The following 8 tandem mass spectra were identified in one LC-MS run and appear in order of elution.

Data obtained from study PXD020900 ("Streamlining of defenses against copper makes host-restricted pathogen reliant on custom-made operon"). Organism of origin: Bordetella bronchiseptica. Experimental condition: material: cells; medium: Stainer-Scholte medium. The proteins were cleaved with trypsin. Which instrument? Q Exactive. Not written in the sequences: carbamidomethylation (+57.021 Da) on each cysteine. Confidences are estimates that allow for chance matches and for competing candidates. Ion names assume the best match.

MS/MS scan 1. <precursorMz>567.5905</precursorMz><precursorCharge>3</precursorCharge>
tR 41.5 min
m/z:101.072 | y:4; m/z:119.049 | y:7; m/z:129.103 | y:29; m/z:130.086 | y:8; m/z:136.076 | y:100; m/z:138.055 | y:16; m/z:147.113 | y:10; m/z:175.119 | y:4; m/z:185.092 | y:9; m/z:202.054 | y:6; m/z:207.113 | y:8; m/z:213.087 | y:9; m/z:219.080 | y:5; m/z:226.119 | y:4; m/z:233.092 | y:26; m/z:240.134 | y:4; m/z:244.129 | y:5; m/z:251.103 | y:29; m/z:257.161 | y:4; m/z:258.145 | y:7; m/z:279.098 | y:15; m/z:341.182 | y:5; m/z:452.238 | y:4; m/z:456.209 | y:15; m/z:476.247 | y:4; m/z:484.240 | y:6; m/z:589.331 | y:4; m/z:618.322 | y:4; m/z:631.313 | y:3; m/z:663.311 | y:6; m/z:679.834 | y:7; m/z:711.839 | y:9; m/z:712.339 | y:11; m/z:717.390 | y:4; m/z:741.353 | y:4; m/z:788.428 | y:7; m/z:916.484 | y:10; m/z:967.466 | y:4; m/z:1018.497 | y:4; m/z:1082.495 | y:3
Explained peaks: immonium Q 101.072, y1-H2O 129.103, y1-NH3 130.086, immonium Y 136.076, y1 147.113, internal DP-CO 185.092, internal DP 213.087, internal DK 244.129, a2 251.103, y2-H2O 257.161, y2-NH3 258.145, b2 279.098, internal PDK 341.182, y7-CH4SO(2+) 452.238, internal DPDK 456.209, y7(2+) 484.240, y5-CH4SO 618.322, y10-CH4SO(2+) 631.313, y10(2+) 663.311, y11-CH4SO(2+) 679.834, y11(2+) 711.839, y11(2+)+i 712.339, internal PDKDER 741.353, y7 967.466, y8-CH4SO 1018.497, y8 1082.495
Putative IDs:
1) YDPDKDERPYM[+15.9949]QK, 90%
Protein's organism: Bordetella bronchiseptica | Observed mass: 1699.750 Da

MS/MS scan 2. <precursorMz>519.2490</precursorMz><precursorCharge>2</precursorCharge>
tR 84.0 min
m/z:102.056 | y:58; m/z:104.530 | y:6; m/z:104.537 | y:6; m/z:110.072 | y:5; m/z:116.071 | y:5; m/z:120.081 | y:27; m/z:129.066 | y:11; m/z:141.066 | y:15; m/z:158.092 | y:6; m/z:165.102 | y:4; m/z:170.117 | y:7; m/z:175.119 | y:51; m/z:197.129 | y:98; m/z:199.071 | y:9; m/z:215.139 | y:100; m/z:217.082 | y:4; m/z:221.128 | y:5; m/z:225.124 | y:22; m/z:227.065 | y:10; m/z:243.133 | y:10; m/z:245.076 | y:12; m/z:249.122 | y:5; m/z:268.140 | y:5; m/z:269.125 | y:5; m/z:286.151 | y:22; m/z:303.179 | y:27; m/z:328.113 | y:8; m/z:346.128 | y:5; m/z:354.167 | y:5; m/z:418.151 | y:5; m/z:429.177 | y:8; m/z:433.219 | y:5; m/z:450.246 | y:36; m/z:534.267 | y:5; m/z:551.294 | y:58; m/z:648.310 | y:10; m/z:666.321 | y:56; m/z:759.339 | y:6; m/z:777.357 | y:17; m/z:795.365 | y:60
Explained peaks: a1 102.056, immonium F 120.081, y1-NH3 158.092, y1 175.119, internal DT-H2O 199.071, a2 215.139, internal DT 217.082, internal TF-CO 221.128, b2-H2O 225.124, internal ED-H2O 227.065, b2 243.133, internal ED 245.076, internal TF 249.122, y2-NH3 286.151, y2 303.179, b3-H2O 354.167, y3-NH3 433.219, y3 450.246, y4-NH3 534.267, y4 551.294, y5-H2O 648.310, y5 666.321, y6-H2O 777.357, y6 795.365
Putative IDs:
1) ELEDTFQR, 99%
Protein's organism: Bordetella bronchiseptica | Observed mass: 1036.483 Da

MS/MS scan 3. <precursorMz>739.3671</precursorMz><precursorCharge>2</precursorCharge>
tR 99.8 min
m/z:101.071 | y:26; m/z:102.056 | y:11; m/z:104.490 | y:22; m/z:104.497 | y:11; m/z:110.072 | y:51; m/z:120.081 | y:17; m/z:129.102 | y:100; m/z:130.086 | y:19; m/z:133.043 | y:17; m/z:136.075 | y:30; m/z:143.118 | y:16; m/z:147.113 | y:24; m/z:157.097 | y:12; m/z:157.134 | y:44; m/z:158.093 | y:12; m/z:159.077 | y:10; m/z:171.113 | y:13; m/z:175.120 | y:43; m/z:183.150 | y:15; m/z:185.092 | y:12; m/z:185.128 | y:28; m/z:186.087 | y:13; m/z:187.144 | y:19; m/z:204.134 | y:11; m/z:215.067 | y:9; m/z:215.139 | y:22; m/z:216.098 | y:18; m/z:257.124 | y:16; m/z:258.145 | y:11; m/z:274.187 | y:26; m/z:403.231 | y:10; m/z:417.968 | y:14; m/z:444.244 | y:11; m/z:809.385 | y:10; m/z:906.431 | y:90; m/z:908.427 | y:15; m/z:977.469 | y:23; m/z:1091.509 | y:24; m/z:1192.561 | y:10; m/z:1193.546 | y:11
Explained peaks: immonium Q 101.071, immonium E 102.056, immonium Y 136.075, a2 157.134, y1-NH3 158.093, y1 175.120, b2 185.128, y2 274.187, y3 403.231, y6 809.385, y7 906.431, y8 977.469, y9 1091.509, y10 1192.561
Putative IDs:
1) ALTTNAPYQDEVR, 99%
Protein's organism: Bordetella bronchiseptica | Observed mass: 1476.720 Da

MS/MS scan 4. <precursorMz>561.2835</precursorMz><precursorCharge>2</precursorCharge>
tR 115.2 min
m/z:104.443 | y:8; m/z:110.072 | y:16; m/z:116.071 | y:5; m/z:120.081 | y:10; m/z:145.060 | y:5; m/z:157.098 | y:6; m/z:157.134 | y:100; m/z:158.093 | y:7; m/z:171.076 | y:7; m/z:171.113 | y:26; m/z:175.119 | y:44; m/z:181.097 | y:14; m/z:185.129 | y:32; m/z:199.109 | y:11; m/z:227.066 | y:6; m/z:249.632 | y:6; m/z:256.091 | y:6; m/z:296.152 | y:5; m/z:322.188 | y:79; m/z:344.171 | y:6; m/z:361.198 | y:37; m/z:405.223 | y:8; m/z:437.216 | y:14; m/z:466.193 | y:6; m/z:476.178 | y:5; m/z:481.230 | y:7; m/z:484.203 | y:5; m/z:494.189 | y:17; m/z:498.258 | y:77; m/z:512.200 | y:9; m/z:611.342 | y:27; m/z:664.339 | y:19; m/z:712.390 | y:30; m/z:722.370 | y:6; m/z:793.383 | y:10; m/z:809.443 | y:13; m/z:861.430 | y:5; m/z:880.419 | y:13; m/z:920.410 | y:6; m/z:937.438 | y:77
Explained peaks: immonium F 120.081, internal GS 145.060, a2 157.134, y1-NH3 158.093, internal LG 171.113, y1 175.119, b2 185.129, y2 322.188, y3 437.216, y5 664.339, y6 793.383, y7 880.419, y8-NH3 920.410, y8 937.438
Putative IDs:
1) ALGSENIDFR, 99%
Protein's organism: Bordetella bronchiseptica | Observed mass: 1120.552 Da

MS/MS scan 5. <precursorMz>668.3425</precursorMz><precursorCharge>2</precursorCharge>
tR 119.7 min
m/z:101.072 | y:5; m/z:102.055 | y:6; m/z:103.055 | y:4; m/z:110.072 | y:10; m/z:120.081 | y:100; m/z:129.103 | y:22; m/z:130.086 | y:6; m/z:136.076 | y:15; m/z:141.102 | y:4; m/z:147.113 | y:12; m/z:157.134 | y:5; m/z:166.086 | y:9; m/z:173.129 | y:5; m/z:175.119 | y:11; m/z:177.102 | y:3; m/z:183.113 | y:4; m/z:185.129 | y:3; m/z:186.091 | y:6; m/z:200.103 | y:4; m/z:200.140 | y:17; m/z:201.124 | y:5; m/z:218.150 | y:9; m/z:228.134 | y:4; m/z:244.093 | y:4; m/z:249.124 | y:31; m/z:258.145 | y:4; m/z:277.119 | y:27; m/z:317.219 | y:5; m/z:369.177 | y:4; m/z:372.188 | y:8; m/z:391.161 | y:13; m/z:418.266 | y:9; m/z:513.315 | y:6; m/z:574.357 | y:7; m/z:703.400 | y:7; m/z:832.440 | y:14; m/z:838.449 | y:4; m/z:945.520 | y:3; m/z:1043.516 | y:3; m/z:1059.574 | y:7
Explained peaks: immonium E 102.055, immonium F 120.081, y1-H2O 129.103, y1-NH3 130.086, y1 147.113, y2-H2O 200.140, y2-NH3 201.124, y2 218.150, internal NI 228.134, internal EN 244.093, a2 249.124, internal GVT 258.145, b2 277.119, y3 317.219, b3 391.161, y4 418.266, y6 574.357, y7 703.400, y8 832.440, y9 945.520, y10 1059.574
Putative IDs:
1) FENIEEGVTVAK, 99%
Protein's organism: Bordetella bronchiseptica | Observed mass: 1334.670 Da

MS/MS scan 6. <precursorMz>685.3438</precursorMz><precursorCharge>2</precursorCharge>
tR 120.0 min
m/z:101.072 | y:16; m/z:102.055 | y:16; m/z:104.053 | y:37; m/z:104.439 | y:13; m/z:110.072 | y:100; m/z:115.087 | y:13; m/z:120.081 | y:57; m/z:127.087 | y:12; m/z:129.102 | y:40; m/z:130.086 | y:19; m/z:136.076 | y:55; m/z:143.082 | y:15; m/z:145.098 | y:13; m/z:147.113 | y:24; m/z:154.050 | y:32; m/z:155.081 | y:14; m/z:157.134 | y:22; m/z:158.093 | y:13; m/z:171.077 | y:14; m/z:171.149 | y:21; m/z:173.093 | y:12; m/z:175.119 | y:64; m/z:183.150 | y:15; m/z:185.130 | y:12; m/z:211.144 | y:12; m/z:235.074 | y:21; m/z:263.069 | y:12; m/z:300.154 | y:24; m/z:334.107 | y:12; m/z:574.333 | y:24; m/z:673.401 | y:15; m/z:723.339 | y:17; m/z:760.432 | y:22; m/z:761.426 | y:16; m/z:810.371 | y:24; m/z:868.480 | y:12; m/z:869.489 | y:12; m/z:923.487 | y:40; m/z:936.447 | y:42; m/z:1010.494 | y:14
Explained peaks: immonium Q 101.072, immonium M 104.053, immonium Y 136.076, a2 157.134, y1-NH3 158.093, y1 175.119, b2 185.130, b3 300.154, internal ADM[+15.9949] 334.107, y5 574.333, y6 673.401, y7 760.432, y8 923.487
Putative IDs:
1) IADM[+15.9949]YSVLQASR, 99%
Protein's organism: Bordetella bronchiseptica | Observed mass: 1368.673 Da

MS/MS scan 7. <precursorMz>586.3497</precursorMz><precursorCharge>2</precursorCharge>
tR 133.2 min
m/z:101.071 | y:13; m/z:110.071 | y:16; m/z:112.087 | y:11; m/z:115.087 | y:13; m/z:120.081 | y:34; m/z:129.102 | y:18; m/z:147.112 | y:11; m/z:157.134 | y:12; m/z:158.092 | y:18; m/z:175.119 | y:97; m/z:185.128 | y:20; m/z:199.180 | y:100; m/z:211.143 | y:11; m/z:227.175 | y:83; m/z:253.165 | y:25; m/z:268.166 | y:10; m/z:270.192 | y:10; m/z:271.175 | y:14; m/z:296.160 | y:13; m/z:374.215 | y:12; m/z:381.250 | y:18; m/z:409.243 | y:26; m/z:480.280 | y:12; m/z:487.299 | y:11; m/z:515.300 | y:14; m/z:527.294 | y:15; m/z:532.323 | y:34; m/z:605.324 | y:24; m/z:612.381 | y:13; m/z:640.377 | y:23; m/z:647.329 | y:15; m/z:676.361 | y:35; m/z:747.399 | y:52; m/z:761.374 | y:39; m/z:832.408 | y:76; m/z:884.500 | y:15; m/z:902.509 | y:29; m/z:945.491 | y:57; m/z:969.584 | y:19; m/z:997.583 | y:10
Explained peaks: immonium Q 101.071, immonium R-NH3 112.087, immonium F 120.081, y1-NH3 158.092, y1 175.119, b2-NH3 253.165, b2 270.192, y2-NH3 271.175, y4-NH3 515.300, b4 527.294, y4 532.323, a5 612.381, b5 640.377, b7 884.500, y7 902.509, a8 969.584, b8 997.583
Putative IDs:
1) LREQIPFLR, 99%
Protein's organism: Bordetella bronchiseptica | Observed mass: 1170.685 Da

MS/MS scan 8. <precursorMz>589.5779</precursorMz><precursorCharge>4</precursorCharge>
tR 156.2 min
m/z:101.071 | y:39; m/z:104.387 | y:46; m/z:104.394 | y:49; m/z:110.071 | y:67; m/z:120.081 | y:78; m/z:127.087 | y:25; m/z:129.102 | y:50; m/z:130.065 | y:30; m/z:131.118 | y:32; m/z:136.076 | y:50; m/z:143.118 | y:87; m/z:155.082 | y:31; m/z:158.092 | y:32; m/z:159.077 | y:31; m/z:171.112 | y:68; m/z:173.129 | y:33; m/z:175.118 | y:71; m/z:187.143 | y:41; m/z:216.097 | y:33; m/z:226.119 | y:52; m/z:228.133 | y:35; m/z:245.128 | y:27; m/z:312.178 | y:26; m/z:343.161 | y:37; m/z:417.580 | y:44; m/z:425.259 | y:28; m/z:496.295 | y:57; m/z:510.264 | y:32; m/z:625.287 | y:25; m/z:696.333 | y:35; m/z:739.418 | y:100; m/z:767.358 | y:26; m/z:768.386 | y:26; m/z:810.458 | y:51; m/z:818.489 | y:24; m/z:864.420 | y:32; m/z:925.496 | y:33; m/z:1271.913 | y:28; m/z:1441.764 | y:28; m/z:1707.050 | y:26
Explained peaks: immonium Q 101.071, immonium H 110.071, y1-NH3 158.092, y1 175.118, internal AGS 216.097, internal GGI 228.133, y2 312.178, internal GGID 343.161, y3 425.259, y4 496.295, y7 739.418, y8 810.458, b7 818.489
Putative IDs:
1) LQQVHVLVGGIDATNAGSVALHR, 90%
Protein's organism: Bordetella bronchiseptica | Observed mass: 2354.282 Da